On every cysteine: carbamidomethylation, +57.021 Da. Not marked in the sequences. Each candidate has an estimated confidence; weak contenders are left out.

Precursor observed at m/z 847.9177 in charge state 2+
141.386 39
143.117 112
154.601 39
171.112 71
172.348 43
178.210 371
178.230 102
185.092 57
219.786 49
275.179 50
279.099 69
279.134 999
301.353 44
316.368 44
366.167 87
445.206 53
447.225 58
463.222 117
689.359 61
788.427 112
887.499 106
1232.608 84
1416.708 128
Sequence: AVEFK[+114.0429]VVETDPSPY
Assignment confidence: 0.99
Modified residues: a diglycine remnant of ubiquitin on K5
Error: +0.5 ppm
Matched intensity: 71%
Bonds covered: 8 of 13
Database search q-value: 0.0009
From protein: Transitional endoplasmic reticulum ATPase (VCP, P55072)
Position in protein: 160-173
Taxon: Homo sapiens
Neutral mass: 1693.821 Da
Specificity: one end was not made by the enzyme
Stretches of unproven order: A1-V2, E3-F4, E8-D10, P13-Y14
Fragment matches:
ion	m/z
a2	143.117
b2	171.112
internal-PS	185.092
y2	279.134
y3	366.167
y4-H2O	445.206
b4	447.225
y4	463.222
b5	689.359
b6	788.427
b7	887.499
b10	1232.608
b12	1416.708

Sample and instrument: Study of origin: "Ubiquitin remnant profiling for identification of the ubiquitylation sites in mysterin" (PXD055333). Sample origin: Homo sapiens. Conditions of this sample: strain: HEK293T; material: cells; extract: K-ε-GG ubiquitin remnant peptide enrichment. Enzyme used for proteolysis: trypsin. The instrument was Orbitrap Fusion Lumos, and the fragmentation method was HCD.